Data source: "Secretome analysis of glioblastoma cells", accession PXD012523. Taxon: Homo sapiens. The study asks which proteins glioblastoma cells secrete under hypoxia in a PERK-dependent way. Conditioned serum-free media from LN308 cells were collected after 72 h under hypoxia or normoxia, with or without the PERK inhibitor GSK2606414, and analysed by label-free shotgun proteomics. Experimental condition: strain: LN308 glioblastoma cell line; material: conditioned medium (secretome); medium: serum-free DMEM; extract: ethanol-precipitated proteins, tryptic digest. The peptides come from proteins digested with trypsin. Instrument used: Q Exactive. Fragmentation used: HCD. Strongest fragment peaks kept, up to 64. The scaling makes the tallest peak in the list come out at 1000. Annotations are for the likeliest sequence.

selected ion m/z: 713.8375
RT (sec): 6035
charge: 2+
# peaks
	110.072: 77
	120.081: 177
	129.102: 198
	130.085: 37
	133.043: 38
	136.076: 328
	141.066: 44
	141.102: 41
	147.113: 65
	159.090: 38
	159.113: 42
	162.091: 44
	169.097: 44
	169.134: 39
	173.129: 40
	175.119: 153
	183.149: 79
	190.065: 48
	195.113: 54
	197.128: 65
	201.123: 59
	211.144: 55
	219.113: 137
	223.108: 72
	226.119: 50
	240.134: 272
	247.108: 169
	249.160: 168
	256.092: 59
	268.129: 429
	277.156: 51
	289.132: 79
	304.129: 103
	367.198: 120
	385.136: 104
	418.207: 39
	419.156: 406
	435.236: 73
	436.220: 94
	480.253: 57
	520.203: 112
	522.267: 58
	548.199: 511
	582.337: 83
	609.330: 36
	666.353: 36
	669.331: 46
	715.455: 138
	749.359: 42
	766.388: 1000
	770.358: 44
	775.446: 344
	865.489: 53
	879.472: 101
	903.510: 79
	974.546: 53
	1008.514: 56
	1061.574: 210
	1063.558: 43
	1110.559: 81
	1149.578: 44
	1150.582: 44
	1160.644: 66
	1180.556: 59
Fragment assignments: y1 (175.119) | y3 (435.236) | y4 (522.267) | y5 (669.331) | y6 (766.388) | y7 (879.472) | y8 (1008.514) | y10 (1180.556) | b2 (247.108) | b3 (304.129) | b4 (419.156) | b5 (548.199) | y3-NH3 (418.207) | y6-NH3 (749.359) | a1 (162.091) | a2 (219.113) | a5 (520.203) | int IP-CO (183.149) | int IP (211.144) | immonium F (120.081) | immonium Y (136.076)
Interpretation: [Delta:H(2)C(2)]-YGGDEIPFSPYR
Confidence: strong
Monoisotopic mass: 1425.6565 Da
Error: +2.8 ppm
Intensity explained: 49%
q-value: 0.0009
Protein: Filamin-A (FLNA, P21333)